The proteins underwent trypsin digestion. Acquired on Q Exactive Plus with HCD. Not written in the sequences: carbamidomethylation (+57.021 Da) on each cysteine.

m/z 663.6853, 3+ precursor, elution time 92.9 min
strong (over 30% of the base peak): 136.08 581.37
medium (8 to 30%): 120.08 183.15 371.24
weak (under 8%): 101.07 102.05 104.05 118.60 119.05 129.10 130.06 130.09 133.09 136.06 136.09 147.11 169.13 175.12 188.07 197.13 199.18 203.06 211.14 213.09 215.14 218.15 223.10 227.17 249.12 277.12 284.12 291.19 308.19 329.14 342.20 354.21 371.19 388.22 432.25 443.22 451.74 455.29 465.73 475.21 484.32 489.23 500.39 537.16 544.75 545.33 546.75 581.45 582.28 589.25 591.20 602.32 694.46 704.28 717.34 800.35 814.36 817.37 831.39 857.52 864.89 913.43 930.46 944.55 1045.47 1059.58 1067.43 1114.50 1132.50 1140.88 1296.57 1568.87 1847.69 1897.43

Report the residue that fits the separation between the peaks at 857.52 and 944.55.
The gap amounts to 87.03; the matching residue is serine (S) at residue mass 87.03.

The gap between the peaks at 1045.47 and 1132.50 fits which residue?
The residue mass of serine (S) is 87.03, which matches the gap of 87.03.

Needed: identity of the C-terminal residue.
Arginine, symbol R.

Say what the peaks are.
175.12 is y(1) +R; 371.24 is y(3) +PV; 484.32 is y(4) +I; 581.37 is y(5) +P; 291.19 is y(5)(2+); 694.46 is y(6) +I; 857.52 is y(7) +Y; 944.55 is y(8) +S; 1059.58 is y(9) +D; 227.17 is b(2) +IL; 342.20 is b(3) +D; 455.29 is b(4) +L; 602.32 is b(5) +M(+15.99); 717.34 is b(6) +D; 831.39 is b(7) +N; 930.46 is b(8) +V; 1045.47 is b(9) +D; 1132.50 is b(10) +S; 354.21 is y(3)-NH3; 814.36 is b(7)-NH3; 913.43 is b(8)-NH3; 1114.50 is b(10)-H2O; 199.18 is a(2); 169.13 is int PV-CO; 183.15 is int IP-CO; 197.13 is int PV; 203.06 is int DS; 211.14 is int IP; 308.19 is int PIP; 329.14 is int DNV; 104.05 is immonium M; 136.08 is immonium Y

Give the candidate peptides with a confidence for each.
ILDLM(+15.99)DNVDSYIPIPVR [0.99]

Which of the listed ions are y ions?
y1, y3, y4, y5, y6, y7, y8 and y9.

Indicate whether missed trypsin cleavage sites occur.
None were missed.